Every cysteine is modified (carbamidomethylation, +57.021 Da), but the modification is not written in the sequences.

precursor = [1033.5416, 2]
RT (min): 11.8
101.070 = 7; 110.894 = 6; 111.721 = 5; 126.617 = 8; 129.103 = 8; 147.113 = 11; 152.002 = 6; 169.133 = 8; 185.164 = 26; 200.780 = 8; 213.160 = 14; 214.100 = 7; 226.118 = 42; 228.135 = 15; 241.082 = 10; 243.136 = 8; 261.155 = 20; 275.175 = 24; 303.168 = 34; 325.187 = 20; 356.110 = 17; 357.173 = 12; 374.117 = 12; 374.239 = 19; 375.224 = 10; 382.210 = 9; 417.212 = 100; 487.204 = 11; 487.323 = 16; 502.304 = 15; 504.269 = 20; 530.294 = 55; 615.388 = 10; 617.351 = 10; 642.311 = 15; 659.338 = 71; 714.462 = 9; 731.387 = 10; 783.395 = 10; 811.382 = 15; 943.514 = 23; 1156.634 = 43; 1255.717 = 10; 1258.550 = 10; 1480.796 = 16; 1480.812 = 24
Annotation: 101.07: imm(Q), 129.10: y1-H2O, 147.11: y1, 185.16: a2, 213.16: b2, 261.16: y2, 325.19: internal-PQV, 356.11: internal-EED-H2O, 374.12: internal-EED, 374.24: y3, 382.21: internal-PQVG, 487.20: internal-LEED, 487.32: y4, 615.39: y5, 811.38: b7, 943.51: y9, 1156.63: y12, 1480.81: y15
Best match: VLEEDPQVGGVGGDVQILNK
Conf.: 99%
Modifications: none
Theoretical neutral mass: 2065.0691 Da
Explained intensity: 36%
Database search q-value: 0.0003

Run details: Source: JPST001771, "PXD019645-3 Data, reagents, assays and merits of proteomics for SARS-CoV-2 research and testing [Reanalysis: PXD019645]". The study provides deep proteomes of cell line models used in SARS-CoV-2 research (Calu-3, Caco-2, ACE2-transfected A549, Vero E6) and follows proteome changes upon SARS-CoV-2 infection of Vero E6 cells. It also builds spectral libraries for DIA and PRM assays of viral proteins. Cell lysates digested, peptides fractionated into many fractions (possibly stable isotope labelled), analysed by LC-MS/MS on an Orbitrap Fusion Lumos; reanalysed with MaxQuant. Sample conditions: material: cells. Enzymatic digestion was performed using trypsin. The instrument used was Orbitrap Fusion Lumos.